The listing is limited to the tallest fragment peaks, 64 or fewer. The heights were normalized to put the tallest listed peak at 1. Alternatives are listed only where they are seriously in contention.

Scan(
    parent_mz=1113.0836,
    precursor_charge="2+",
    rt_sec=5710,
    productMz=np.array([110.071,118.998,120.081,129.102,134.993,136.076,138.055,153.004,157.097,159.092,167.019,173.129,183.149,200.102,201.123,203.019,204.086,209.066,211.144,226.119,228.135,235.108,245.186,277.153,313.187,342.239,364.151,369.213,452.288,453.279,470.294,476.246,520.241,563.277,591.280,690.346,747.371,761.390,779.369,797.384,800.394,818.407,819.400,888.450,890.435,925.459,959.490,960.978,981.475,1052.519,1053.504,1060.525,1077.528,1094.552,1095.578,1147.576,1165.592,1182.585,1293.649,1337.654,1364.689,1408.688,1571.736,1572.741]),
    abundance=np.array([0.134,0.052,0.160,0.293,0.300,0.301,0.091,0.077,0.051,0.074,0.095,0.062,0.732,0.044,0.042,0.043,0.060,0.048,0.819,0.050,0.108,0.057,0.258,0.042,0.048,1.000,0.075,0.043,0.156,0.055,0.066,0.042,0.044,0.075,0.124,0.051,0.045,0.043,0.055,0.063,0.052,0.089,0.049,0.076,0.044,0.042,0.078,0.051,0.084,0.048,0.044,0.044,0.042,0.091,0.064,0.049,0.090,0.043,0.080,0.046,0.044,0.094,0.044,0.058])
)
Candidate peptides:
#1 GVAYEAPSLATGYGAYLAQPLL 0.99
Modified residues: none | Mass error: +5.0 ppm | Stretches of unproven order: G1-V2, Y4-E5, P7-L9, G12-G14, L17-A18
Labelled peaks: 245.186 y2, 342.239 y3, 470.294 y4, 157.097 b2, 228.135 b3, 520.241 b5, 591.280 b6, 888.450 b9, 959.490 b10, 1060.525 b11, 1337.654 b14, 1408.688 b15, 1571.736 b16, 452.288 y4-H2O, 453.279 y4-NH3, 129.102 a2, 313.187 internal LAQ, 364.151 internal AYE, 369.213 internal APSL, 136.076 imm Y, 1572.741 b16 13C

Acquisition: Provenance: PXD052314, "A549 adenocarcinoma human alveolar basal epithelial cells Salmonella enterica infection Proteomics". Organisms in this study: Escherichia coli and Homo sapiens. Conditions of this sample: strain: A549; material: cells. The experiment did not involve protease digestion of the sample. The measurements used Orbitrap Exploris 480 as the mass spectrometer and HCD for fragmentation.